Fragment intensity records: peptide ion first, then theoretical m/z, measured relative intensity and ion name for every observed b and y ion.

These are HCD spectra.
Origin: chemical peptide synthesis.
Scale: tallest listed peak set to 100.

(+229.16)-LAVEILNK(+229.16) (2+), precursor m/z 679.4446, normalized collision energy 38
343.254; 100% [b1]
376.276; 45% [y1]
414.291; 93% [b2]
490.319; 55% [y2]
513.360; 48% [b3]
603.403; 45% [y3]
642.402; 75% [b4]
716.487; 28% [y4]
755.486; 35% [b5]
845.529; 26% [y5]
868.570; 18% [b6]
944.598; 18% [y6]
982.613; 7% [b7]
1015.635; 29% [y7]

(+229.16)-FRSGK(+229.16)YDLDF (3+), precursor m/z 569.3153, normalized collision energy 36
166.086; 64% [y1]
267.173; 29% [b2++]
281.113; 29% [y2]
377.239; 14% [b1]
656.874; 100% [b7++]
665.354; 21% [y9++]
677.393; 21% [b4]
713.416; 7% [b8++]
770.930; 21% [b9++]
1086.567; 14% [y7]
1173.599; 14% [y8]

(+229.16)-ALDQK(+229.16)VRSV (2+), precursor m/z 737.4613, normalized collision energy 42
301.207; 59% [b1]
361.219; 13% [y3]
414.291; 20% [b2]
460.288; 11% [y4]
473.306; 52% [y6++]
507.821; 11% [b5++]
529.318; 100% [b3]
557.355; 7% [b6++]
587.361; 6% [y8++]
635.406; 18% [b7++]
657.377; 13% [b4]
678.922; 8% [b8++]
817.546; 7% [y5]
945.604; 84% [y6]
1014.635; 4% [b5]
1060.631; 15% [y7]
1113.703; 4% [b6]
1173.715; 19% [y8]

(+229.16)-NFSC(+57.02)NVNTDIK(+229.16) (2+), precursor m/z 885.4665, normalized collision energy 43
344.213; 100% [b1]
376.276; 68% [y1]
489.360; 82% [y2]
491.282; 39% [b2]
578.314; 28% [b3]
604.387; 13% [y3]
705.434; 10% [y4]
738.344; 20% [b4]
819.477; 11% [y5]
852.387; 43% [b5]
918.546; 4% [y6]
951.456; 10% [b6]
1032.589; 2% [y7]
1065.499; 7% [b7]
1166.546; 2% [b8]
1192.619; 2% [y8]
1279.651; 2% [y9]
1281.573; 8% [b9]

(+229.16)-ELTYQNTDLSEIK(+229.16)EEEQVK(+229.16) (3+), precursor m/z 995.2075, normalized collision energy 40
359.213; 100% [b1]
376.276; 72% [y1]
472.297; 60% [b2]
475.344; 27% [y2]
573.345; 68% [b3]
603.403; 17% [y3]
674.398; 9% [y7++]
732.445; 18% [y4]
736.408; 34% [b4]
838.977; 7% [y10++]
861.488; 13% [y5]
864.466; 29% [b5]
895.519; 9% [y11++]
978.509; 16% [b6]
990.531; 18% [y6]
1194.584; 32% [b8]
1307.668; 8% [b9]
1347.788; 10% [y7]
1394.700; 4% [b10]
1460.872; 5% [y8]
1523.743; 6% [b11]

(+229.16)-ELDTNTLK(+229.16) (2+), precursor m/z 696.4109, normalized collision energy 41
359.213; 92% [b1]
376.276; 72% [y1]
472.297; 24% [b2]
489.360; 30% [y2]
587.324; 100% [b3]
590.407; 20% [y3]
688.371; 20% [b4]
704.450; 14% [y4]
802.414; 37% [b5]
805.498; 27% [y5]
903.462; 21% [b6]
920.525; 12% [y6]
1016.546; 11% [b7]
1033.609; 13% [y7]

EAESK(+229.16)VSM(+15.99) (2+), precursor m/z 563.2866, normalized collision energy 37
166.053; 98% [y1]
201.087; 24% [b2]
253.085; 100% [y2]
352.154; 9% [y3]
709.412; 6% [y4]
774.419; 61% [b5]
796.444; 22% [y5]
873.488; 31% [b6]
925.486; 18% [y6]
960.520; 7% [b7]